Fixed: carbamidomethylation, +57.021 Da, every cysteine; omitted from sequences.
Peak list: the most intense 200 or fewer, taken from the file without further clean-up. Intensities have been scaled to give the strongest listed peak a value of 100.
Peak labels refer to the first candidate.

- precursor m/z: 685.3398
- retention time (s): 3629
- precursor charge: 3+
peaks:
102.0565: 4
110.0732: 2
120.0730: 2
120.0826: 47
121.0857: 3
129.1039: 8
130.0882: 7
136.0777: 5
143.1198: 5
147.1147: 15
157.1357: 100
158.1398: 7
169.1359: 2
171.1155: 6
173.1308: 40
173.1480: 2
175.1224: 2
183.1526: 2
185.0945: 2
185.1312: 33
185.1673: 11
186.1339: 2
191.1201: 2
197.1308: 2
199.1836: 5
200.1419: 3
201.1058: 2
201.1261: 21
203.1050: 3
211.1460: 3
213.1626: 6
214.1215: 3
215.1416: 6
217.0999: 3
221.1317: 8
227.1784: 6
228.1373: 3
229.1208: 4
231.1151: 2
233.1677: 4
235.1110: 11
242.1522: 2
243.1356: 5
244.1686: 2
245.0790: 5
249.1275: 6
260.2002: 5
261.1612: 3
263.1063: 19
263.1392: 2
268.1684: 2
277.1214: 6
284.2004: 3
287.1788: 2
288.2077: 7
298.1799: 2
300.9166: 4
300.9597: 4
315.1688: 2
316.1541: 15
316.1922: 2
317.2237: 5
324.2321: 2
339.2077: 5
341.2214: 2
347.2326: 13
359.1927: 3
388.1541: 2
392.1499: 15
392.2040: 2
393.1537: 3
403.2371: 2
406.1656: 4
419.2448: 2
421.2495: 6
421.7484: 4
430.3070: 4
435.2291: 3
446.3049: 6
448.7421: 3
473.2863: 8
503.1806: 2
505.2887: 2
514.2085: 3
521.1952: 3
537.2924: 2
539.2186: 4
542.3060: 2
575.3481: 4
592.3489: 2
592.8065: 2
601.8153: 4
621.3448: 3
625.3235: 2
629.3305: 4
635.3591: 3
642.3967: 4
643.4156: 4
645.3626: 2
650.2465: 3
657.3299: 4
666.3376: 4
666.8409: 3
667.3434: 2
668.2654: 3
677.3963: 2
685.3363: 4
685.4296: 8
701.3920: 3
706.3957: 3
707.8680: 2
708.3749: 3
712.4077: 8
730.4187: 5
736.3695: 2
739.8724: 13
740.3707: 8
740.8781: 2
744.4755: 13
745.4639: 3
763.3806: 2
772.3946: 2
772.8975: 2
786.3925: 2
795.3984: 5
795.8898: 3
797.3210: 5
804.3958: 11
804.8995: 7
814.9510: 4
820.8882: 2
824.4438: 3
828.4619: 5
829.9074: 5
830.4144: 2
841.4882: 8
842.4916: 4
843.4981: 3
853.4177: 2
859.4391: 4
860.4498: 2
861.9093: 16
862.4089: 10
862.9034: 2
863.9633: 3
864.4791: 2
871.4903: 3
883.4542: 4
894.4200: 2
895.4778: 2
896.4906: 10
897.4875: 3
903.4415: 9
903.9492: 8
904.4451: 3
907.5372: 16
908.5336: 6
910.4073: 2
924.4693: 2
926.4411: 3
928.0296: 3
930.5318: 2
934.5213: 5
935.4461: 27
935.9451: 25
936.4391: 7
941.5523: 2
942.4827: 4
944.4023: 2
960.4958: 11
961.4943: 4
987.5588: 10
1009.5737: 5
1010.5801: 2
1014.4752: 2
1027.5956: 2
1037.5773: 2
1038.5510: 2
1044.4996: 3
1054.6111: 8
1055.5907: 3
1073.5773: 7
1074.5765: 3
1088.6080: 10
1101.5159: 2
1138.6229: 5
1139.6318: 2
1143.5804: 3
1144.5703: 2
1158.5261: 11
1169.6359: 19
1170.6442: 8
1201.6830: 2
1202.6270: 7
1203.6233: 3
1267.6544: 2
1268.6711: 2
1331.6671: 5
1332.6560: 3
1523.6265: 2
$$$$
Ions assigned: imm(E) at 102.0565 | imm(H) at 110.0732 | imm(F) at 120.0826 | imm(F) isotope at 121.0857 | y1-H2O+ at 129.1039 | y1-NH3+ at 130.0882 | y1+ at 147.1147 | a2+ at 157.1357 | a2+ isotope at 158.1398 | b2+ at 185.1312 | b2+ isotope at 186.1339 | y4-NH3++ at 215.1416 | int(EV) at 229.1208 | int(IF-CO) at 233.1677 | int(FD-CO) at 235.1110 | int(EL) at 243.1356 | int(DE) at 245.0790 | int(EF-CO) at 249.1275 | y2+ at 260.2002 | int(IF) at 261.1612 | int(FD) at 263.1063 | int(EF) at 277.1214 | y3+ at 347.2326 | int(EFE-H2O) at 388.1541 | int(FDE) at 392.1499 | int(FDE) isotope at 393.1537 | int(EFE) at 406.1656 | y4+ at 446.3049 | int(DEFE) at 521.1952 | y9++ at 537.2924 | int(FDEF) at 539.2186 | y5+ at 575.3481 | y10-H2O++ at 592.8065 | y10++ at 601.8153 | y11-H2O++ at 657.3299 | y11++ at 666.3376 | y11++ isotope at 666.8409 | y11++ 2nd isotope at 667.3434 | parent+++ at 685.3363 | y6+ at 712.4077 | y12++ at 739.8724 | y12++ isotope at 740.3707 | y12++ 2nd isotope at 740.8781 | y13-CH4SO++ at 772.3946 | y13-CH4SO++ isotope at 772.8975 | y13++ at 804.3958 | y13++ isotope at 804.8995 | y14-CH4SO++ at 829.9074 | y14-CH4SO++ isotope at 830.4144 | y7+ at 859.4391 | y7+ isotope at 860.4498 | y14++ at 861.9093 | y14++ isotope at 862.4089 | y14++ 2nd isotope at 862.9034 | y8-CH4SO+ at 896.4906 | y8-CH4SO+ isotope at 897.4875 | y15-CH4SO++ at 903.4415 | y15-CH4SO++ isotope at 903.9492 | y15-CH4SO++ 2nd isotope at 904.4451 | y15-H2O++ at 926.4411 | y15++ at 935.4461 | y15++ isotope at 935.9451 | y15++ 2nd isotope at 936.4391 | y8-H2O+ at 942.4827 | y8+ at 960.4958 | y8+ isotope at 961.4943 | y9-CH4SO+ at 1009.5737 | y9-CH4SO+ isotope at 1010.5801 | y9+ at 1073.5773 | y9+ isotope at 1074.5765 | y10-CH4SO+ at 1138.6229 | y10-CH4SO+ isotope at 1139.6318 | y10+ at 1202.6270 | y10+ isotope at 1203.6233 | y11+ at 1331.6671
Proposed peptide: AIFDEFEELTM(+15.99)HEVSLK
Chance of being right: 0.99
Runners-up: none close
Formula: C92H140N20O31S; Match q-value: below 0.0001; Precursor neutral mass: 2052.998 Da
Likely interfering peptide: SLDFYTNVLGLK/2 at m/z 685.38, with b2+ at 201.1261 | b3+ at 316.1541 | y3+ at 317.2237 | y4+ at 430.3070 | y7+ at 744.4755 | y8+ at 907.5372 | y9+ at 1054.6111 | y10+ at 1169.6359

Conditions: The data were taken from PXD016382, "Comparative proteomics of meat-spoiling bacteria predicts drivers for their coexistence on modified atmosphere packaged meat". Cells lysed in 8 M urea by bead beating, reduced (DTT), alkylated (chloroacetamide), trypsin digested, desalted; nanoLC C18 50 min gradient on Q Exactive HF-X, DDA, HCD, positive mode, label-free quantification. Recorded for this sample: material: bacterial cells; medium: meat simulation medium; time: exponential growth phase. Peptides were generated by digestion with trypsin. MS2 spectra: HCD, acquired on Q Exactive HF-X.